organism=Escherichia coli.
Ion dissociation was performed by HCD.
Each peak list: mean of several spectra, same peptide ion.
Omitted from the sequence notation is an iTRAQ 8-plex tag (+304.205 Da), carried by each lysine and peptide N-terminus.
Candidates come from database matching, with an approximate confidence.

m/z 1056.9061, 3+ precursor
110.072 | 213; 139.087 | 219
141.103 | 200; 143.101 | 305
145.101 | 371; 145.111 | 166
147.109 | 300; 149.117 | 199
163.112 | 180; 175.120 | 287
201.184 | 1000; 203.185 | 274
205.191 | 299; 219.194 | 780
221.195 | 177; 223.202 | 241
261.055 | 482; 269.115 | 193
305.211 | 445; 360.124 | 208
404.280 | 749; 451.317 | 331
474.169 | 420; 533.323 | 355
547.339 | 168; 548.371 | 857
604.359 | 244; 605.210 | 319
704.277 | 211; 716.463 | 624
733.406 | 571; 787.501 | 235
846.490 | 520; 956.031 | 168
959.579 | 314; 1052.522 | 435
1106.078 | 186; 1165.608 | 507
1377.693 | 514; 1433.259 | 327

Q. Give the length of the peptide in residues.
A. 23 residues.

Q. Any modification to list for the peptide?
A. None.

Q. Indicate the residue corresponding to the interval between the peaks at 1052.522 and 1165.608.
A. The peaks are 113.086 apart, matching leucine or isoleucine (L/I) with residue mass 113.084.

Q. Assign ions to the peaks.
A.
  175.120 y1
  1052.522 y9
  1165.608 y10
  1377.693 y12
  956.031 y14 2+
  404.280 b1
  533.323 b2
  604.359 b3
  733.406 b4
  846.490 b5
  959.579 b6
  305.211 cleaved tag

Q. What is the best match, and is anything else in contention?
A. {"VEAEIISPDKTPDLPNFAETFAR": "high"}

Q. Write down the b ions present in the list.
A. b1, b2, b3, b4, b5 and b6.

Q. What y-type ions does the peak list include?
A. y1, y9, y10, y12 and y14.